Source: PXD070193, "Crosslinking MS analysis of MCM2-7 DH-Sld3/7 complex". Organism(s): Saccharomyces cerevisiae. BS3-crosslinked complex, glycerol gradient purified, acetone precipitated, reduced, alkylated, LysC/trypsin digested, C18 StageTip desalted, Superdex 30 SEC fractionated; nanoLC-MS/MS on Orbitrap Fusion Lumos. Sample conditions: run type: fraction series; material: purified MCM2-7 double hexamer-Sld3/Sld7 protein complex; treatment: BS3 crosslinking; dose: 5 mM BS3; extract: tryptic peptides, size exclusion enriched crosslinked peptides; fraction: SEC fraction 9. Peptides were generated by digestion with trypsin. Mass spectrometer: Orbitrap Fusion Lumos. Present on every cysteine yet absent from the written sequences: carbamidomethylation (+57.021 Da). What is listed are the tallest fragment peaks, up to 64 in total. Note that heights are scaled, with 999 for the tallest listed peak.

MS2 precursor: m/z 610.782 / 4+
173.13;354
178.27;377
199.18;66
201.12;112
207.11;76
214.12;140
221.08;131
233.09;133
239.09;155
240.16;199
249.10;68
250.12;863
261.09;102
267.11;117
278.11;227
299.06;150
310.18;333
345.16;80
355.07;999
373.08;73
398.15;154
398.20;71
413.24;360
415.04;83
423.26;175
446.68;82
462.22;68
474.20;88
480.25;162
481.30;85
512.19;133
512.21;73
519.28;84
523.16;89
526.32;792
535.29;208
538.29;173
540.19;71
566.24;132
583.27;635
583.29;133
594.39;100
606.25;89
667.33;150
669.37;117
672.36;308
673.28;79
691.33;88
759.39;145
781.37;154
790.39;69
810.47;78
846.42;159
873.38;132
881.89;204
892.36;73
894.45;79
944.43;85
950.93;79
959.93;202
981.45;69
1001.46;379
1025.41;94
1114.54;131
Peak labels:
ion	m/z
a2	250.12
y8	1001.46
y2	310.18
b2	278.11
y14++	881.89
y3	423.26
y4	538.29
y6	781.37
y5	667.33
y14-NH3++	873.38
y9	1114.54
b2-NH3	261.09
y7	944.43
int(VNM)	345.16
Best match: NYSLTVNMEHLIGYNEDIYK plus an aluminium ion in place of three protons (+23.958 Da), site not determined
Chance of being right: 90%
Organism: Saccharomyces cerevisiae
Observed mass: 2439.099 Da